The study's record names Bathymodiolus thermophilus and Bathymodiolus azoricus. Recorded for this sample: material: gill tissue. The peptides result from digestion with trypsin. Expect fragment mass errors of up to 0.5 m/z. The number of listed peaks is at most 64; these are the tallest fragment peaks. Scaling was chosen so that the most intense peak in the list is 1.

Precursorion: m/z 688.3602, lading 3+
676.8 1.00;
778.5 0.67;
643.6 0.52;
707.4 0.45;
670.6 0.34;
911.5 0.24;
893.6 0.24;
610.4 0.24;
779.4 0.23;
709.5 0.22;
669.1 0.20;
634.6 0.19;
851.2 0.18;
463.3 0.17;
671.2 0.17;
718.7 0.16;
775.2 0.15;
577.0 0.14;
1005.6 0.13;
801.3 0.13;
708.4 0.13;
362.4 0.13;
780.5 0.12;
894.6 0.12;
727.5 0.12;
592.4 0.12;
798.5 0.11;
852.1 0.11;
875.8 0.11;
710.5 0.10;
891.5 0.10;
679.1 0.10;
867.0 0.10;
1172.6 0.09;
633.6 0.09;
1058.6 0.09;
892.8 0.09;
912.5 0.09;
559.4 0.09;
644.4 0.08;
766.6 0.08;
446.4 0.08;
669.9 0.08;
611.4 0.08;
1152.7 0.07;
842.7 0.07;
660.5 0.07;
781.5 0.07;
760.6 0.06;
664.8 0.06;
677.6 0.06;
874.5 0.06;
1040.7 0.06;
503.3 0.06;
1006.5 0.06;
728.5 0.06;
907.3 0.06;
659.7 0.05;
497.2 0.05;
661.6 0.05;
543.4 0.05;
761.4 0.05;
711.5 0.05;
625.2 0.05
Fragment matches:
362.4	y(3)
446.4	y(8)++ or y(4)-NH3
463.3	y(4)
503.3	y(9)++
577.0	y(10)++
592.4	y(5)
610.4	b(6)-H2O
633.6	y(11)++
634.6	b(12)-H2O++
643.6	b(12)++
669.1	y(12)++
679.1	b(13)++
707.4	y(6)
708.4	y(6) M+1
709.5	b(7)-H2O or y(13)-H2O++
718.7	y(13)++
727.5	b(7) or b(14)-H2O++
775.2	y(14)++
778.5	y(7)
779.4	y(7) M+1
798.5	b(8)
801.3	b(15)++
842.7	b(16)-H2O++
874.5	y(8)-NH3
875.8	y(16)++
891.5	y(8)
911.5	b(9)
912.5	b(9) M+1
1005.6	y(9)
1006.5	y(9) M+1
1040.7	b(10)-H2O
1058.6	b(10)
1152.7	y(10)
1172.6	b(11)
Top candidate: EALSNLVALFNLADETTNK
Match probability: 99%
Modified residues: none | Elemental formula: C90H147N23O32 | Matched intensity: 60% | Backbone bonds with an ion: 13 of 18 | Precursor neutral mass: 2062.059 Da | Order not shown by the fragments: E1-L3, S4-N5, T17-K19